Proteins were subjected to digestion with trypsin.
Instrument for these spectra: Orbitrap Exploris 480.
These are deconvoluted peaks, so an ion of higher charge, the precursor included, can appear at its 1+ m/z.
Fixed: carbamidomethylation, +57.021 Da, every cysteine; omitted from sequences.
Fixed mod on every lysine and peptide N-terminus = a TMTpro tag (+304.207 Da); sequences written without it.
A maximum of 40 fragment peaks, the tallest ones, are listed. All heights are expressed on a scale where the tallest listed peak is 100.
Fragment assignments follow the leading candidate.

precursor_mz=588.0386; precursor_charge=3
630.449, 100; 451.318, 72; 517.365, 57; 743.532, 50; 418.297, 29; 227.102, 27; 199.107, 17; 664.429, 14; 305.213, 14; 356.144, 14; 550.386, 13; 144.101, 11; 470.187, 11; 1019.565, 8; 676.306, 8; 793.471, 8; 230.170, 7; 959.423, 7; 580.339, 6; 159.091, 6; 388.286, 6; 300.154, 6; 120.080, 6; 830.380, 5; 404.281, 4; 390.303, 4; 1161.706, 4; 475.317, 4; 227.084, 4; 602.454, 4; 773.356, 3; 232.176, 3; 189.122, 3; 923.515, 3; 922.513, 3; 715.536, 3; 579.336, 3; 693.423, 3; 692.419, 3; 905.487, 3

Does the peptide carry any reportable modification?
Modifications to report: none.

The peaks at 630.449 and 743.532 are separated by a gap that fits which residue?
Subtraction gives 113.083, which matches the residue mass of leucine or isoleucine (L/I) (113.084).

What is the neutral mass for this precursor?
The neutral mass is 1761.094 Da, from (m/z − 1.00728) × 3.

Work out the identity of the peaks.
y1 +K at 451.318; y2 +V at 550.386; y3 +N at 664.429; y4 +E at 793.471; y5 +E at 922.513; y6 +P at 1019.565; b1 +L at 418.297; b2 +V at 517.365; b3 +L at 630.449; b4 +I at 743.532; y5-NH3 at 905.487; a1 at 390.303; a3 at 602.454; a4 at 715.536; int PE-CO at 199.107; int PE at 227.102; int PEE at 356.144; int PEEN at 470.187; intact tag at 305.213; y5 isotope at 923.515

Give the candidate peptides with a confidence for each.
LVLIPEENVK [99%]